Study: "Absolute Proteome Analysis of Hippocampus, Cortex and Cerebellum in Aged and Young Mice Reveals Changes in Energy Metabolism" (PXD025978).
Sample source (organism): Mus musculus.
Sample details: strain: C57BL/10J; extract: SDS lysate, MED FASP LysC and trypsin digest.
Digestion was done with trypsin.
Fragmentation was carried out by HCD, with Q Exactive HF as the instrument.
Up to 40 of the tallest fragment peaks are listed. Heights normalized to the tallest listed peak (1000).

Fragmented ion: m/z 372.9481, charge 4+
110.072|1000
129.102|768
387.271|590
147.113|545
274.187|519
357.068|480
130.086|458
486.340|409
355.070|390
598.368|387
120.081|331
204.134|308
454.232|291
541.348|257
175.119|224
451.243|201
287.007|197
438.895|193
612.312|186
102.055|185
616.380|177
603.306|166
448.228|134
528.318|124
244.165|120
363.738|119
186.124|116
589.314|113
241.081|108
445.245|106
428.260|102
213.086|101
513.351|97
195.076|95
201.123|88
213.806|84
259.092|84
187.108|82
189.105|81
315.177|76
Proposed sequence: HWRTTFERVEK
Confidence: 0.45
Also possible: TELEASQRQLEGK (0.15)
Different peptides fit this precursor.
Observed mass: 1487.763 Da
Interpreted peaks, taking the likeliest candidate:
110.072|1000 <immonium H>
129.102|768 <y1-H2O>
387.271|590 <none>
147.113|545 <y1>
274.187|519 <none>
357.068|480 <none>
130.086|458 <y1-NH3>
486.340|409 <none>
355.070|390 <none>
598.368|387 <none>
120.081|331 <immonium F>
204.134|308 <none>
454.232|291 <none>
541.348|257 <none>
175.119|224 <none>
451.243|201 <y10³⁺>
287.007|197 <none>
438.895|193 <none>
612.312|186 <none>
102.055|185 <immonium E>
616.380|177 <none>
603.306|166 <none>
448.228|134 <b10³⁺>
528.318|124 <none>
244.165|120 <none>
363.738|119 <none>
186.124|116 <none>
589.314|113 <none>
241.081|108 <none>
445.245|106 <none>
428.260|102 <none>
213.086|101 <none>
513.351|97 <none>
195.076|95 <none>
201.123|88 <none>
213.806|84 <none>
259.092|84 <none>
187.108|82 <none>
189.105|81 <none>
315.177|76 <none>